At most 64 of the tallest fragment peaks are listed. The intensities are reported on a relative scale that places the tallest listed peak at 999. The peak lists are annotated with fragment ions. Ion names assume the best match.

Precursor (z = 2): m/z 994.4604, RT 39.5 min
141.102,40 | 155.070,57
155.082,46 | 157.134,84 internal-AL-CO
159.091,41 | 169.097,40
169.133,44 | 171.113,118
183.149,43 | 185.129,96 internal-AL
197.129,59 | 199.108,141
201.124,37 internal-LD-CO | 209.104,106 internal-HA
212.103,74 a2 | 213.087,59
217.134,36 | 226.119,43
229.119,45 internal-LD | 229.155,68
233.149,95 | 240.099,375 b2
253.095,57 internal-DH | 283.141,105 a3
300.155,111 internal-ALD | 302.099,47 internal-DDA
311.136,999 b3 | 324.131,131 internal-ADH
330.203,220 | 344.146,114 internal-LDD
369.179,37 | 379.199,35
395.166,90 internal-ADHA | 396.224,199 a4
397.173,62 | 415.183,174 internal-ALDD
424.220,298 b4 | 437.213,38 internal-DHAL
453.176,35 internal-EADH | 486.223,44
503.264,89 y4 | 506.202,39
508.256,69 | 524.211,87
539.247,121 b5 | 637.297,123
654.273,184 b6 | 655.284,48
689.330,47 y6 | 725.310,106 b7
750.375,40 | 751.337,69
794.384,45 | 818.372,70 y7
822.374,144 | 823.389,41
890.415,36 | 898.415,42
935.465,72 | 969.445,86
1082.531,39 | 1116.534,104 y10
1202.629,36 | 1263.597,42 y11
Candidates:
* (pyro)-QQALDDAFGQIEADHALY	99%
Modified residues: cyclisation to pyroglutamate on the N-terminus | Chemical formula: C88H126N22O31 | Calculated monoisotopic mass: 1986.8959 Da | Organism: Nitrospira moscoviensis | Measured neutral mass: 1986.906 Da | Residues the ladder does not order: Q1-Q2, G9-I11, A13-D14, H15-Y18

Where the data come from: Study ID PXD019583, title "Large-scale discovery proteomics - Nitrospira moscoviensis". Sample: Nitrospira moscoviensis. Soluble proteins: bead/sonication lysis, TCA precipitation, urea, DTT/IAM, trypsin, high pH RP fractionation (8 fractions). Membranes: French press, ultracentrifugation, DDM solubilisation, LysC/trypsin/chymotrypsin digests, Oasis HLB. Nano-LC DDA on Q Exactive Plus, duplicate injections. Experimental condition: strain: M-1; genome: NZ_CP011801.1; material: cells; medium: NOB mineral salts medium with nitrite; setting: membrane bioreactor, steady state; extract: membrane protein fraction (DDM solubilised). Digestion was done with chymotrypsin.